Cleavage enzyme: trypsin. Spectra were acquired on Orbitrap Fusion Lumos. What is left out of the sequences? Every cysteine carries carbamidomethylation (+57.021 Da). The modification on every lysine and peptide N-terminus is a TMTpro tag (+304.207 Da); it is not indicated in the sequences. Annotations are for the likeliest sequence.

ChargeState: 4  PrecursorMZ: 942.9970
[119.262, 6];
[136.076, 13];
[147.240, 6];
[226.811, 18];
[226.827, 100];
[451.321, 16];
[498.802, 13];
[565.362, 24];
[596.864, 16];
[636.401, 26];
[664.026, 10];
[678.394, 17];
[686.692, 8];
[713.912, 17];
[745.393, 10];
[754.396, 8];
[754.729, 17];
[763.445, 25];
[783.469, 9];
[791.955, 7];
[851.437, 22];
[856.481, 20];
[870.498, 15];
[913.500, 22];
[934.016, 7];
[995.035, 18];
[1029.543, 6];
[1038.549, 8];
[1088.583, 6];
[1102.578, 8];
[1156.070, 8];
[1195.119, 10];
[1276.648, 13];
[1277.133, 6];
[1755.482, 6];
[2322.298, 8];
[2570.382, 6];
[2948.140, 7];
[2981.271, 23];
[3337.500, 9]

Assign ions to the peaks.
  451.321 y1 +K
  565.362 y2 +N
  636.401 y3 +A
  783.469 y4 +F
  870.498 y5 +S
  498.802 b4 2+
  596.864 b6 2+ +PV
  678.394 b7 2+ +Y
  713.912 b8 2+ +A
  763.445 b9 2+ +V
  791.955 b10 2+ +G
  856.481 b11 2+ +E
  913.500 b12 2+ +N
  995.035 b13 2+ +Y
  1038.549 b14 2+ +S
  1102.578 b15 2+ +Q
  1195.119 b17 2+ +GQ
  1276.648 b18 2+ +Y
  1029.543 b14-H2O 2+
  136.076 imm. Y

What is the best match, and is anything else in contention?
1. DSGKPVYAVGENYSQGQYYLASFANK [0.99]

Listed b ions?
b4, b6, b7, b8, b9, b10, b11, b12, b13, b14, b15, b17 and b18.

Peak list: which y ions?
y1, y2, y3, y4 and y5.